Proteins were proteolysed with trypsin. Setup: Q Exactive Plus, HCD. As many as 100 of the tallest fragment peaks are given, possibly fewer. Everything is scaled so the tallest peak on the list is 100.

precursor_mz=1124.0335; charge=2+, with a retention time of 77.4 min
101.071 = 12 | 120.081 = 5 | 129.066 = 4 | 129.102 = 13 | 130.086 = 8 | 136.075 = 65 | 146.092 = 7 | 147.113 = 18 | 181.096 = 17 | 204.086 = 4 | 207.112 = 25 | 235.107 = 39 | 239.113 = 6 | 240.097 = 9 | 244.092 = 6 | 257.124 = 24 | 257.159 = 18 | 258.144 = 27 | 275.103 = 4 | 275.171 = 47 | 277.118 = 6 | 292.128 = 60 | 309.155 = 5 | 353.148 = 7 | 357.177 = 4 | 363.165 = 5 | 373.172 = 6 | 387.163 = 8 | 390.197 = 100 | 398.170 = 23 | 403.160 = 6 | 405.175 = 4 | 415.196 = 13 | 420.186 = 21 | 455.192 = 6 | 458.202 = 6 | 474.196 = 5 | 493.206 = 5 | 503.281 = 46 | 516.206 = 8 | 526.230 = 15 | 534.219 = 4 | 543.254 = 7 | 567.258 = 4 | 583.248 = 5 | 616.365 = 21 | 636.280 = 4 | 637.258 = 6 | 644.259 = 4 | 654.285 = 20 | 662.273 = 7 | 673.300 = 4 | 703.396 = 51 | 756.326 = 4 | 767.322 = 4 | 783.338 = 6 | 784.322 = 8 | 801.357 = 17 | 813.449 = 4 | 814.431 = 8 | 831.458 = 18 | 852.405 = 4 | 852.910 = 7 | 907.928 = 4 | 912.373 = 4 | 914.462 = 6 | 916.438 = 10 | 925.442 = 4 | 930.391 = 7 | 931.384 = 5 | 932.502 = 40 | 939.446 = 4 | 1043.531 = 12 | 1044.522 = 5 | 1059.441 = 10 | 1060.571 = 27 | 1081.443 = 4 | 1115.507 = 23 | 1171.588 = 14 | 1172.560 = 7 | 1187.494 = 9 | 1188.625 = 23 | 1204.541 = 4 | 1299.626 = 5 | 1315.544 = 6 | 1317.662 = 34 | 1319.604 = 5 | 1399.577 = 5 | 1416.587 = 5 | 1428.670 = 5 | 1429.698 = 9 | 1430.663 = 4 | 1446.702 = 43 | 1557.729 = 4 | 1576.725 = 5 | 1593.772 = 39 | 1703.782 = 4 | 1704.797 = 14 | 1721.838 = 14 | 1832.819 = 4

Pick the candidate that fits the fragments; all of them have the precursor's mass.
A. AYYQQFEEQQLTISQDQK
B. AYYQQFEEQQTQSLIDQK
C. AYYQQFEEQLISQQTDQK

Answer: B (AYYQQFEEQQTQSLIDQK). Looking at matched b and y ions, we get 21 for A, 24 for B and 18 for C.

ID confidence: very strong, 99%
Identified fragments:
390.20	y3
136.08	immonium Y
292.13	int. YQ
703.40	y6
275.17	y2
503.28	y4
1446.70	y12
932.50	y8
1593.77	y13
235.11	b2
1317.66	y11
258.14	y2-NH3
1060.57	y9
207.11	a2
257.12	int. QQ
1115.51	p-NH3++
1188.63	y10
398.17	b3
420.19	int. YQQ
616.37	y5
654.29	b5
147.11	y1
257.16	y2-H2O
831.46	y7
801.36	b6
526.23	b4
1171.59	y10-NH3
1704.80	y14-NH3
1721.84	y14
129.10	y1-H2O
101.07	immonium Q
1043.53	y9-NH3
1059.44	b8
916.44	y15-H2O++
1187.49	b9
130.09	y1-NH3
387.16	int. QFE-H2O
814.43	y7-NH3
784.32	b6-NH3
852.91	y14-NH3++
930.39	b7
455.19	int. YYQ
1315.54	b10
637.26	b5-NH3
373.17	y3-NH3
277.12	int. FE
244.09	int. DQ
783.34	b6-H2O
120.08	immonium F
1399.58	b11-NH3
583.25	int. YYQQ
925.44	y15++
852.41	y14-H2O++
813.45	y7-H2O
534.22	int. QFEE
405.18	int. QFE
357.18	int. IDQ
636.28	b5-H2O
567.26	int. YQQF